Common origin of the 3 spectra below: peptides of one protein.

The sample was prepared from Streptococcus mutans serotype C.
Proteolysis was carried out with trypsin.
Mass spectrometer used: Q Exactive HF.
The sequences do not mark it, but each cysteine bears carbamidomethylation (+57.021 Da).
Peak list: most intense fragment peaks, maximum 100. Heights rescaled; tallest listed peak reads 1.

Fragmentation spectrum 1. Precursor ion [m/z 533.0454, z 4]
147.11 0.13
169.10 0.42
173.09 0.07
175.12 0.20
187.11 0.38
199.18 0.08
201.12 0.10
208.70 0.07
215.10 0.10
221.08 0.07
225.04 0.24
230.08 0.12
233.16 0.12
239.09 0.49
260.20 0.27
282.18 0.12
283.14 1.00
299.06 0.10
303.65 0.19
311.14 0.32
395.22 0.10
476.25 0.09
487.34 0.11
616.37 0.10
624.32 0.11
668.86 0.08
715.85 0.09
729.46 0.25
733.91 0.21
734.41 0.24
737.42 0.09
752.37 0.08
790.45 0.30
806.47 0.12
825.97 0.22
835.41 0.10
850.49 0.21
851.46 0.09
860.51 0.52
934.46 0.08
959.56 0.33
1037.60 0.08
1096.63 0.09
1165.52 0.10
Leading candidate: FYAPALLQEHVMLEALKR (prob. 99%)
Fragment matches: 175.12 (y1); 487.34 (y4); 616.37 (y5); 729.46 (y6); 860.51 (y7); 959.56 (y8); 1096.63 (y9); 733.91 (y12^2); 790.45 (y13^2); 825.97 (y14^2); 311.14 (b2); 668.86 (y11-NH3^2); 283.14 (a2); 169.10 (int. AP); 282.18 (int. PAL)

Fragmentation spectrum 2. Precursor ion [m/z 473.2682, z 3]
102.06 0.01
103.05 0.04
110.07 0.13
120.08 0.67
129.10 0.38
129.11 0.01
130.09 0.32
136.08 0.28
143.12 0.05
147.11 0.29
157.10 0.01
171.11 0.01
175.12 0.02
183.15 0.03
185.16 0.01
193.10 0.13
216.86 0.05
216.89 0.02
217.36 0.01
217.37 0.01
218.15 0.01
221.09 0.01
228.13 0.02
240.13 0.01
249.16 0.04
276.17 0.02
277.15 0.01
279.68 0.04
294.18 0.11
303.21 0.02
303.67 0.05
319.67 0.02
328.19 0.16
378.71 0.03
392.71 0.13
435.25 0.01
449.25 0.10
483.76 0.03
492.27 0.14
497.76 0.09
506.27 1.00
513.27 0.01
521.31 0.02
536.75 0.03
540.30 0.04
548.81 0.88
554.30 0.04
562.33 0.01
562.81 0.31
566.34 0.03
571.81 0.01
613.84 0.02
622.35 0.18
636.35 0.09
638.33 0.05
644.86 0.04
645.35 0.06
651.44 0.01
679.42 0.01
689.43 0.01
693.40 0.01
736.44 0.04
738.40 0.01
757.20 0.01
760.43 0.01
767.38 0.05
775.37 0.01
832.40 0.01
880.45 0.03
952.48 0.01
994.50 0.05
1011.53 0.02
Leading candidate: RLNRDELNLFK (prob. 99%)
Fragment matches: 147.11 (y1); 294.18 (y2); 521.31 (y4); 328.19 (b5^2); 392.71 (b6^2); 449.25 (b7^2); 1011.53 (b8); 506.27 (b8^2); 562.81 (b9^2); 636.35 (b10^2); 129.10 (y1-H2O); 130.09 (y1-NH3); 276.17 (y2-H2O); 277.15 (y2-NH3); 622.35 (y10-H2O^2); 638.33 (b5-NH3); 319.67 (b5-NH3^2); 767.38 (b6-NH3); 994.50 (b8-NH3); 497.76 (b8-NH3^2); 554.30 (b9-NH3^2); 129.11 (a1); 228.13 (int. LN); 102.06 (imm(E)); 120.08 (imm(F))

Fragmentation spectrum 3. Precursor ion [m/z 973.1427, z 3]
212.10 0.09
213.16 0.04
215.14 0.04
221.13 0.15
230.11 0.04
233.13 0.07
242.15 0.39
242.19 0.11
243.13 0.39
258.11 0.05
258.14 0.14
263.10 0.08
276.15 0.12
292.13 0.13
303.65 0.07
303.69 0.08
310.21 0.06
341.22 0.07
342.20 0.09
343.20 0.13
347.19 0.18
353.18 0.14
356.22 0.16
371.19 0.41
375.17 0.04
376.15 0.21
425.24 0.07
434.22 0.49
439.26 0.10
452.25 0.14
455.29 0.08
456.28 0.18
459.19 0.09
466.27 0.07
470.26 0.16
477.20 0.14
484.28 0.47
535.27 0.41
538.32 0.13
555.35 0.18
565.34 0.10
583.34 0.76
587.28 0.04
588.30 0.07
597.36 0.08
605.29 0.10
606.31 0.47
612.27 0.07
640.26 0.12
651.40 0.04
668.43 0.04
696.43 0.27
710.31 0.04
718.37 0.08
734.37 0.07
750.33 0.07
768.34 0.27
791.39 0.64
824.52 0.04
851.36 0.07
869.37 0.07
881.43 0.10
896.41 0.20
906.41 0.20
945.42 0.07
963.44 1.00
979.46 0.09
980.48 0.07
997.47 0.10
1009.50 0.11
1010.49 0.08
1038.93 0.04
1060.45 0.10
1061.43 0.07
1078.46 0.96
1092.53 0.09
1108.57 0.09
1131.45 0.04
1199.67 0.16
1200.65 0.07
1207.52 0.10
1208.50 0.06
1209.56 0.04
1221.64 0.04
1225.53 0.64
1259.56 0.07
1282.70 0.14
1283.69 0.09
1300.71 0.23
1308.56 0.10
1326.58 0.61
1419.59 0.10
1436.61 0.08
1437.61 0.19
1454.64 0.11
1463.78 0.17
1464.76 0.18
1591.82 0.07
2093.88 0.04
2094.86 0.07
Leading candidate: GALELVIKPYDTYQTFDGDGQATSAEK (prob. 99%)
Fragment matches: 276.15 (y2); 347.19 (y3); 434.22 (y4); 535.27 (y5); 606.31 (y6); 734.37 (y7); 791.39 (y8); 906.41 (y9); 963.44 (y10); 1078.46 (y11); 1225.53 (y12); 1326.58 (y13); 1454.64 (y14); 2093.88 (y19); 242.15 (b3); 371.19 (b4); 484.28 (b5); 583.34 (b6); 696.43 (b7); 824.52 (b8); 1199.67 (b11); 1300.71 (b12); 1463.78 (b13); 1092.53 (b20^2); 258.14 (y2-H2O); 588.30 (y6-H2O); 945.42 (y10-H2O); 1060.45 (y11-H2O); 1207.52 (y12-H2O); 1208.50 (y12-NH3); 1308.56 (y13-H2O); 1437.61 (y14-NH3); 1038.93 (y19-NH3^2); 353.18 (b4-H2O); 466.27 (b5-H2O); 565.34 (b6-H2O); 1282.70 (b12-H2O); 1283.69 (b12-NH3); 343.20 (a4); 456.28 (a5); 555.35 (a6); 668.43 (a7); 212.10 (int. QT-H2O); 213.16 (int. LV); 215.14 (int. LE-CO); 230.11 (int. QT); 242.19 (int. IK); 243.13 (int. LE); 263.10 (int. FD); 292.13 (int. YQ); 342.20 (int. ELV); 356.22 (int. LEL); 376.15 (int. PYD); 455.29 (int. LELV); 477.20 (int. PYDT); 2094.86 (y19 iso1)

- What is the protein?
  Aminoacyltransferase FemA (IGS65_004445, A0AAX1K4X7).

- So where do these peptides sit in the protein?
  GALELVIKPYDTYQTFDGDGQATSAEK (97-123), RLNRDELNLFK (189-199), FYAPALLQEHVMLEALKR (334-351).

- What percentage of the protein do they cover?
  Of 410 residues, they cover 56 (14%).